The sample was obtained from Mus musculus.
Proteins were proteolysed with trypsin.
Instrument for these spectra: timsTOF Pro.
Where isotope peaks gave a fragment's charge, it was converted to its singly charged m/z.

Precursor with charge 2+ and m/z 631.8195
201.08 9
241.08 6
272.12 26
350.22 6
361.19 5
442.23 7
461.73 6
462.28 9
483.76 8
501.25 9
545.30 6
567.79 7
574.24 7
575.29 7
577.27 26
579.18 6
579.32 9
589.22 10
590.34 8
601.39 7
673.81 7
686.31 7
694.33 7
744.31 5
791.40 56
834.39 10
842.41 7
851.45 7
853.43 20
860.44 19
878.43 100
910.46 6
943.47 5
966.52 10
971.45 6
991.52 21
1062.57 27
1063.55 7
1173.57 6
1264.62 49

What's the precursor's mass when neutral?
The m/z less the proton mass (1.00728), all multiplied by 2, is 1261.624 Da.

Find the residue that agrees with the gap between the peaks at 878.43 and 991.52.
A residue mass of 113.08, that of leucine or isoleucine (L/I), matches the observed gap of 113.09.

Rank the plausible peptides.
  AEALSTLESWR - confident, 99%

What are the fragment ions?
- 201.08: b2
- 272.12: b3
- 361.19: y2
- 577.27: y4
- 791.40: y6
- 878.43: y7
- 991.52: y8
- 1062.57: y9
- 1173.57: y10-H2O